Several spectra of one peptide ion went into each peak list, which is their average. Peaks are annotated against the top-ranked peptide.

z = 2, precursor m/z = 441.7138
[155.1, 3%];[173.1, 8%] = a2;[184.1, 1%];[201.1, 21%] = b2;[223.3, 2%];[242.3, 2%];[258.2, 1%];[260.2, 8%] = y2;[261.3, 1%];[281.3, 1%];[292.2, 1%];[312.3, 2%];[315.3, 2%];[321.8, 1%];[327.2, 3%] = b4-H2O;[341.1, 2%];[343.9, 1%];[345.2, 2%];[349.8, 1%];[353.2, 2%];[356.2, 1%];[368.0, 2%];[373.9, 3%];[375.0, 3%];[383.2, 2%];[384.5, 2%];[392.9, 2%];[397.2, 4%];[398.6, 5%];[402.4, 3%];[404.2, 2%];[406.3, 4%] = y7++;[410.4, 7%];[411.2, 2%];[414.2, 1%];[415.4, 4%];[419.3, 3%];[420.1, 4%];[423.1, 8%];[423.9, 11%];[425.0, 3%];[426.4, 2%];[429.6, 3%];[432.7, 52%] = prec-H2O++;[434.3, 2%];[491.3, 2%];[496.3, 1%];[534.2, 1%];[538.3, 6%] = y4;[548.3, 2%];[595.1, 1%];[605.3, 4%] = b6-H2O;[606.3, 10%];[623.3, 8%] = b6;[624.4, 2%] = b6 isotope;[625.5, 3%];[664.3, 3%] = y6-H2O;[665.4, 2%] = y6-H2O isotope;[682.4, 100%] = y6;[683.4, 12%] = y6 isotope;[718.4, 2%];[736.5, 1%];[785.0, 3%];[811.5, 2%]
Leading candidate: AEGSYDLK - firm
PTMs: none; Molecular formula: C38H59N9O15; Theoretical neutral mass: 881.4131 Da; Cleavages seen: 4 of 7; Order not shown by the fragments: G3-S4, Y5-D6, L7-K8

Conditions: Sample organism: Schizosaccharomyces pombe. The spectra were recorded with CID fragmentation. Fragment m/z values are accurate only to about 0.5.